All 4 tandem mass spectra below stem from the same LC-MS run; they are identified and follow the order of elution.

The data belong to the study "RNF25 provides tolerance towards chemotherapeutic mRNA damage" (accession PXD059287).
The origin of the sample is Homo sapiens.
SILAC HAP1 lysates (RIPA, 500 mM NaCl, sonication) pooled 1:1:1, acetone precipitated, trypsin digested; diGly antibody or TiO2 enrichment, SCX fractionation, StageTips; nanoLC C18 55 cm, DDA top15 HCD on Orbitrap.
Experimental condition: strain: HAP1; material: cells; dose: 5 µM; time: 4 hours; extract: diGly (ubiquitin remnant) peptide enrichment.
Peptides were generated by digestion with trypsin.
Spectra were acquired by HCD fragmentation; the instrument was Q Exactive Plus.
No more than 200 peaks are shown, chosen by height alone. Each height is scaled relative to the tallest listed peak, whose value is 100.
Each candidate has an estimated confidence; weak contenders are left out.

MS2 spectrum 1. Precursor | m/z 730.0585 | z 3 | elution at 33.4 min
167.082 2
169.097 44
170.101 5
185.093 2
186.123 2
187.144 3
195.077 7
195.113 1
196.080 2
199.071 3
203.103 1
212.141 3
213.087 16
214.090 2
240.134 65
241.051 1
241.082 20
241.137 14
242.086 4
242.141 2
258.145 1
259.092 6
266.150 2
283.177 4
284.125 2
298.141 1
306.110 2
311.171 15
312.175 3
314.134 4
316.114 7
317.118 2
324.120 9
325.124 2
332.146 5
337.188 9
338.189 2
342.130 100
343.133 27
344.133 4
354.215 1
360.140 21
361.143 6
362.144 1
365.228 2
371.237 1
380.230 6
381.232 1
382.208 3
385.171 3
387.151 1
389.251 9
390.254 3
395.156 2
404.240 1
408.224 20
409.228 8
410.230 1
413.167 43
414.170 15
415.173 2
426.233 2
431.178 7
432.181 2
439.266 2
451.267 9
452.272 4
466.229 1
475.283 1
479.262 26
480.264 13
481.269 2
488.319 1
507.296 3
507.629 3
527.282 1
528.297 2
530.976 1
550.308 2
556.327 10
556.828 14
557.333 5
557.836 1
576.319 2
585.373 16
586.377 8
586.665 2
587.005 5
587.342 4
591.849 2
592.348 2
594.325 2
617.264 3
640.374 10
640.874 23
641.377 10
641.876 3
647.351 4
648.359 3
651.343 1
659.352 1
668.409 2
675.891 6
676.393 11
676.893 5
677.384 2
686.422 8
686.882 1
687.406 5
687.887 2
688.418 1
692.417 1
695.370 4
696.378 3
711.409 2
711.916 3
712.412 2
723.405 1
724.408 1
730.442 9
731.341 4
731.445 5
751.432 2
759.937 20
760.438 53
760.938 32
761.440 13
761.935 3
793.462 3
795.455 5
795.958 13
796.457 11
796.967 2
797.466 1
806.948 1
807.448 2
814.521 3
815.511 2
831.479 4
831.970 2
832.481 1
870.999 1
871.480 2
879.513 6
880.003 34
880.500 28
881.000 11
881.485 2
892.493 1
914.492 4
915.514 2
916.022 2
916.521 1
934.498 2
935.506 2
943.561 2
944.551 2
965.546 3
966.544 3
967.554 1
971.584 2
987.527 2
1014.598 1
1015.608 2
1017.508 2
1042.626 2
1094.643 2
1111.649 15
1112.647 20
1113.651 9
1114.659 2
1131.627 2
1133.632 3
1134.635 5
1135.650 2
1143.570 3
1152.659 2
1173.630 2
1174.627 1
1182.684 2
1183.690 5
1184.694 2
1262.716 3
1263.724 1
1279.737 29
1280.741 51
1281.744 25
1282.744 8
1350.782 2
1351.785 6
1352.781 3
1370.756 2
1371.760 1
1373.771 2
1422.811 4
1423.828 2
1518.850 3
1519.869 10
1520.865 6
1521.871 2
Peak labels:
y2	389.251
y3	488.319
y4	585.373
y5	686.422
y6	814.521
y7	943.561
y8	1014.598
y9	1111.649
y9²⁺	556.327
y10	1182.684
y10²⁺	591.849
y11	1279.737
y11²⁺	640.374
y12	1350.782
y12²⁺	675.891
y13²⁺	711.409
y14	1518.850
y14²⁺	759.937
y15²⁺	795.455
y19²⁺	965.546
b2	259.092
b3	360.140
b4	431.178
y5-H2O	668.409
y11-NH3	1262.716
y14-NH3²⁺	751.432
b2-H2O	241.082
b3-H2O	342.130
b4-H2O	413.167
a3	332.146
internal APA	240.134
internal PAP	266.150
internal PAE	298.141
internal APAA	311.171
internal PAAP	337.188
internal PAAPA	408.224
internal PAEK	426.233
internal PVK(gg)	439.266
internal PAPAE	466.229
internal PAAPAA	479.262
internal PAEKT	527.282
internal PAPAEK	594.325
internal APA+i	241.137
b2-H2O+i	242.086
internal APA+2i	242.141
internal APAA+i	312.175
internal PAAP+i	338.189
b3-H2O+i	343.133
b3-H2O+2i	344.133
b3+i	361.143
b3+2i	362.144
y2+i	390.254
internal PAAPA+i	409.228
internal PAAPA+2i	410.230
b4-H2O+i	414.170
b4-H2O+2i	415.173
b4+i	432.181
internal PAAPAA+i	480.264
internal PAAPAA+2i	481.269
y4+i	586.377
y10²⁺+i	592.348
y13²⁺+i	711.916
y13²⁺+2i	712.412
y8+i	1015.608
y9+i	1112.647
y9+2i	1113.651
y9+3i	1114.659
y11-NH3+i	1263.724
Leading candidate: (ac)-SETAPAAPAAPAPAEKTPVK(gg)K, probability 0.85 or (ac)-SETAPAAPAAPAPAEKTPVKK(gg), probability 0.15
These differ only in where the modification sits.
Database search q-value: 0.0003
Order taken from the database: S1-E2, P5-A6, K20-K21

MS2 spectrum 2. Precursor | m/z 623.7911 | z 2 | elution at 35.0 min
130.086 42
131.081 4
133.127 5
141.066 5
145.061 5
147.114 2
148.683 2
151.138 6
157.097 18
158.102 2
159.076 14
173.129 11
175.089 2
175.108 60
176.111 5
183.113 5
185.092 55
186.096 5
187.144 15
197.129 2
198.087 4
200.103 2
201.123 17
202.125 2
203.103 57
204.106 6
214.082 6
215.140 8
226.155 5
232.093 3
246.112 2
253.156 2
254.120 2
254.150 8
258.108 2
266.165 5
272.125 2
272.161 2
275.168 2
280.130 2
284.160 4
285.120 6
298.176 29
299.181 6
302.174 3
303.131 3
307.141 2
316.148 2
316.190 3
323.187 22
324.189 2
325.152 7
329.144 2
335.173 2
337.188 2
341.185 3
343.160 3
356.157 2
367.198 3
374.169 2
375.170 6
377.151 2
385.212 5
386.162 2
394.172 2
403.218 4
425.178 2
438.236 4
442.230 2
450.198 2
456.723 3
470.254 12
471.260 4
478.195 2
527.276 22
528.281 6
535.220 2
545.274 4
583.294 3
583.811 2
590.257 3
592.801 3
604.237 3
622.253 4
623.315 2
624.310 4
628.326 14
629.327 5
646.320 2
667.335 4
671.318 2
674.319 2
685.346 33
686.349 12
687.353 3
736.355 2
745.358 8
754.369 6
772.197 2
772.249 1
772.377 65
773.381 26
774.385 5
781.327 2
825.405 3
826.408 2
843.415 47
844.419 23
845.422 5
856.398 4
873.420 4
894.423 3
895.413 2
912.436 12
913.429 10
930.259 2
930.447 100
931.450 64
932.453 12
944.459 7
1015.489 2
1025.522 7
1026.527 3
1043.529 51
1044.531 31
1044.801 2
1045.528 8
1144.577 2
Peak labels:
y1	147.114
y2	375.170
y4	545.274
y5	674.319
y6	745.358
y7	873.420
y8	944.459
y9	1015.489
b2	145.061
b3	232.093
b4	303.131
b5	374.169
y1-NH3	130.086
y7-NH3	856.398
b3-H2O	214.082
b4-H2O	285.120
b5-H2O	356.157
Leading candidate: SGSAAQAEGLC[+125.0477]K, probability 0.90

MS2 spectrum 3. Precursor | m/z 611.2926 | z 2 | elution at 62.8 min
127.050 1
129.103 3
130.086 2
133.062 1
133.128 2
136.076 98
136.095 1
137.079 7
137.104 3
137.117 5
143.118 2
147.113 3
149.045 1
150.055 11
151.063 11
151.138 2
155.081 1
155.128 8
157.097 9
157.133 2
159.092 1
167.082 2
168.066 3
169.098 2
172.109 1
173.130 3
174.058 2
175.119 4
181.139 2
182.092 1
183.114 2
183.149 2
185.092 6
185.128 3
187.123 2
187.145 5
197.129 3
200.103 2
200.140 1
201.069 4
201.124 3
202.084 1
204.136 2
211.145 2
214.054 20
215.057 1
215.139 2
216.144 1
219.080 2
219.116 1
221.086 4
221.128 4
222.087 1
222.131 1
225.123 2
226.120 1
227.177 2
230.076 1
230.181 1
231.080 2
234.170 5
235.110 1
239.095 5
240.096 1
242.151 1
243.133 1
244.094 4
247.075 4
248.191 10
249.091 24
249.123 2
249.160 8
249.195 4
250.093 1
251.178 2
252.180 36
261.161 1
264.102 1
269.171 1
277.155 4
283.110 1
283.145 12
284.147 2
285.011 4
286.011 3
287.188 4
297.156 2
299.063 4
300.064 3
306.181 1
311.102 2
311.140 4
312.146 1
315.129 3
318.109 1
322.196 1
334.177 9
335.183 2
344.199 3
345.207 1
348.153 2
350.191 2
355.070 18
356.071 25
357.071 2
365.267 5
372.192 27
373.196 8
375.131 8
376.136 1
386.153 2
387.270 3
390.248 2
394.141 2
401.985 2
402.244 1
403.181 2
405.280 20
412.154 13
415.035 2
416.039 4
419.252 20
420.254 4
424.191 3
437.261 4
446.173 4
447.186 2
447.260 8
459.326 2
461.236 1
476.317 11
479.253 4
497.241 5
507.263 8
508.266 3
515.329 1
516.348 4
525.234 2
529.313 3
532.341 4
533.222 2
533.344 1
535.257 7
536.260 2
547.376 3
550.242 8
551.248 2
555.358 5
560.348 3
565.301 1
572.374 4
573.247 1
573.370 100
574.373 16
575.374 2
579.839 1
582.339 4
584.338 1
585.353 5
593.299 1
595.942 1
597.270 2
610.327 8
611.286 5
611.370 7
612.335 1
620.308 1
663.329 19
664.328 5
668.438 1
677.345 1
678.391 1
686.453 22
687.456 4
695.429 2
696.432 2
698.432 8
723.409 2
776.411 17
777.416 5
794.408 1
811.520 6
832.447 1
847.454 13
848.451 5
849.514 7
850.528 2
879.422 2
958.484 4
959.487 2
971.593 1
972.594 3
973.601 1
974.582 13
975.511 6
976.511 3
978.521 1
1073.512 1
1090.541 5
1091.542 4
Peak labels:
y1	175.119
y2	403.181
y3	550.242
y4	663.329
y5	776.411
y6	847.454
y7	975.511
y8	1090.541
b2	247.075
b3	375.131
b4	446.173
y2-NH3	386.153
y3-NH3	533.222
y7-NH3	958.484
y8-NH3	1073.512
a2	219.080
b3+i	376.136
y3+i	551.248
y4+i	664.328
y5+i	777.416
y6+i	848.451
y7-NH3+i	959.487
y7+i	976.511
y8+i	1091.542
Leading candidate: MDQAIIFC[+125.0477]R, probability 0.90

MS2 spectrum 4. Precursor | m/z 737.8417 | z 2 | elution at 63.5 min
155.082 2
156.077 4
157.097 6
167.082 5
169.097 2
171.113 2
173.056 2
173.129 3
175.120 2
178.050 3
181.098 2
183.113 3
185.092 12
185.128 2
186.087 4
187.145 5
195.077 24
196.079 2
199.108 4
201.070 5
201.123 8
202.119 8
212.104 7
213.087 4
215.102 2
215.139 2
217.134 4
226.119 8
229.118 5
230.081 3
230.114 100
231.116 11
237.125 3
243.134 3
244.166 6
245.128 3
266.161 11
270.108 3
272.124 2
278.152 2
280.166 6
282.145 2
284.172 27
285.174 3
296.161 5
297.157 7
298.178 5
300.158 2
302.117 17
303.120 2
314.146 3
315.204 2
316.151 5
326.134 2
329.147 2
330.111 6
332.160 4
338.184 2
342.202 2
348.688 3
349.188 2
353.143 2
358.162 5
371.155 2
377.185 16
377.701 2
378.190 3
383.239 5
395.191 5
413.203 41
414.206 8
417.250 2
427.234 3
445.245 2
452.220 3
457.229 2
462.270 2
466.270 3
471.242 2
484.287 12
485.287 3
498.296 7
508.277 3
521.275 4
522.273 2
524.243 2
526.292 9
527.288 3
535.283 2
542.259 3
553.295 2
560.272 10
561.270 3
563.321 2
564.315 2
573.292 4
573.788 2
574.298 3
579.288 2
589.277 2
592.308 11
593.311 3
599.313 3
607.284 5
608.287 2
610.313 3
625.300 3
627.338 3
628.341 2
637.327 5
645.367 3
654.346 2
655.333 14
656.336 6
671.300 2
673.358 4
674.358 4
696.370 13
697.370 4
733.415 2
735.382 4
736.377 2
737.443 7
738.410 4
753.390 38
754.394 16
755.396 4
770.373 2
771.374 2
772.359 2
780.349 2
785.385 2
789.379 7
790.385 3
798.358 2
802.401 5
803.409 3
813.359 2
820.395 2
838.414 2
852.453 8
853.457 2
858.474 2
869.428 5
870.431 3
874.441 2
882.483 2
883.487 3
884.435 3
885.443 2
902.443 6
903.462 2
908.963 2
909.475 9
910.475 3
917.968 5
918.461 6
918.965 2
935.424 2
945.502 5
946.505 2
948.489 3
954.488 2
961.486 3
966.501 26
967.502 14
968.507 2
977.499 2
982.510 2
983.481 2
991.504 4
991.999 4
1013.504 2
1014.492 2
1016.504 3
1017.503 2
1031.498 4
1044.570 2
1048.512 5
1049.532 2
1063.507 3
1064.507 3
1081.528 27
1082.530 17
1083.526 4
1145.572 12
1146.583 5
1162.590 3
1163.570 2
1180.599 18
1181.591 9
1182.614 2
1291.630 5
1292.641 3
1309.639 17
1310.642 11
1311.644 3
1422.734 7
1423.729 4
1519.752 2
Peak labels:
y2	244.166
y3	315.204
y4	462.270
y5	563.321
y7	733.415
y8	961.486
y9	1048.512
y10	1145.572
y10²⁺	573.292
b2	330.111
y3-NH3	298.178
y4-NH3	445.245
y9-NH3	1031.498
a2	302.117
a2+i	303.120
y10²⁺+i	573.788
y10+i	1146.583
Leading candidate: TC[+125.0477]PSC[+125.0477]GITFAPK, probability 0.90
Likely also present: TQFPSLDIEVDGGVGPDTVHK, 3+, precursor 737.71. Ions: b2 230.114, y2 284.172, b3 377.185, y3 383.239, y4 484.287, b5 561.270, y5 599.313, b6 674.358, y6 696.370, y7 753.390, b7 789.379, y9 909.475, y10 966.501, y11 1081.528, y12 1180.599, y13 1309.639, y14 1422.734